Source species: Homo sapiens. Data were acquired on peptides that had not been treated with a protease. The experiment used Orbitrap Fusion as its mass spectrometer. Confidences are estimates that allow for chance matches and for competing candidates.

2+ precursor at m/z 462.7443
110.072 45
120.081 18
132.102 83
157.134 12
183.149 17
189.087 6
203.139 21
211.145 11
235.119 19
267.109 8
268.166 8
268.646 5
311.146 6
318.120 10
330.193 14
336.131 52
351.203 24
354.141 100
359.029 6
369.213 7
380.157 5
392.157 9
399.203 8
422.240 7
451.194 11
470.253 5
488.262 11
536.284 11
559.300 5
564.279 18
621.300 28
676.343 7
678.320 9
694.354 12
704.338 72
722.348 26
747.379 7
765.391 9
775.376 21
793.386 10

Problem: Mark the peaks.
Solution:
| m/z | ion |
|---|---|
| 132.102 | y1 |
| 203.139 | y2 |
| 354.141 | b3 |
| 451.194 | b4 |
| 564.279 | b5 |
| 621.300 | b6 |
| 722.348 | b7 |
| 793.386 | b8 |
| 336.131 | b3-H2O |
| 704.338 | b7-H2O |
| 775.376 | b8-H2O |
| 189.087 | a2 |
| 536.284 | a5 |
| 694.354 | a7 |
| 765.391 | a8 |
| 183.149 | int(PL-CO) |
| 211.145 | int(PL) |
| 235.119 | int(HP) |
| 267.109 | int(EH) |
| 268.166 | int(PLG) |
| 369.213 | int(PLGT) |
| 110.072 | immonium H |

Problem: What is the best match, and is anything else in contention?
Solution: SEHPLGTAI
Est. probability: 0.99

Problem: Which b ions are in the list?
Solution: b3, b4, b5, b6, b7 and b8.

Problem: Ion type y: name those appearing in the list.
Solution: y1 and y2.

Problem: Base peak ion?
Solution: The ion b3 accounts for m/z 354.141: the first 3 residues (SEH), charge 1+.